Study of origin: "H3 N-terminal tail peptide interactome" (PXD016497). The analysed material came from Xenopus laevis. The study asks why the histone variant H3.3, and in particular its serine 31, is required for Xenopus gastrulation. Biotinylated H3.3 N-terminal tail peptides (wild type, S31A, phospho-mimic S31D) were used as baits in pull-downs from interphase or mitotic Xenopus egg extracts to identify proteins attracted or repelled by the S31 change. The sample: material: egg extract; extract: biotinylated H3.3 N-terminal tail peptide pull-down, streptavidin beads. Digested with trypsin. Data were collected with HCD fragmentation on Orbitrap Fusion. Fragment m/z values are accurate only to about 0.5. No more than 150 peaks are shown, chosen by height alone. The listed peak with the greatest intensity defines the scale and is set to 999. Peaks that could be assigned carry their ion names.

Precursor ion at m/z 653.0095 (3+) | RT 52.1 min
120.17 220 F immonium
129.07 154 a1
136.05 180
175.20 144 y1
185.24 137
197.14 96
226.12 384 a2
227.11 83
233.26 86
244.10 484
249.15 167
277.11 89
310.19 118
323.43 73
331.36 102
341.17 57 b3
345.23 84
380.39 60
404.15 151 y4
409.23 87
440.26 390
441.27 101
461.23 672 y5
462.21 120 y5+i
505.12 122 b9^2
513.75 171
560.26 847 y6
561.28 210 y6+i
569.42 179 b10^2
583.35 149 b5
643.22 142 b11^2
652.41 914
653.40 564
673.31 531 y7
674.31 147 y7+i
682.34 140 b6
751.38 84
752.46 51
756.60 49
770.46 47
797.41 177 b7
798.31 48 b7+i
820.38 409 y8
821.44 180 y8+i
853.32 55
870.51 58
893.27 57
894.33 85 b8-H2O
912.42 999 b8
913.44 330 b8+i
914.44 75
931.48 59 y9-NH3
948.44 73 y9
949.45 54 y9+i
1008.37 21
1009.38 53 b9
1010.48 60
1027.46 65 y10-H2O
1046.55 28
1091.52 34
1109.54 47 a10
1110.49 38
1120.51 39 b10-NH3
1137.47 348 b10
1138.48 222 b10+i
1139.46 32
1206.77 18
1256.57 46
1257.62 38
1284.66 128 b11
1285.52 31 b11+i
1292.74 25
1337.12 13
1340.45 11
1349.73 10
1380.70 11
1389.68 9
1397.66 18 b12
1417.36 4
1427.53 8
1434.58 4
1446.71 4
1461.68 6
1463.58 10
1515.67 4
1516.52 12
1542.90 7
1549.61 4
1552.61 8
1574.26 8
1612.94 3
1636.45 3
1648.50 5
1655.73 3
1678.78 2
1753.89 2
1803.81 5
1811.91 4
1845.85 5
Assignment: RPSEIVDDPQFIVGGATR
Match confidence: 99%
Modifications: none | Elemental formula: C85H137N25O28 | Calculated mass: 1956.0065 Da | Precursor error: +0.1 ppm | Intensity explained: 61% | Bonds covered: 12 of 17 | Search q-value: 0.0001 | From protein: Calpain-1 catalytic subunit (capn11.L, Q6PAF2) | Species: Xenopus laevis | Order not fixed by the main ion series: R1-S3, E4-I5, G15-T17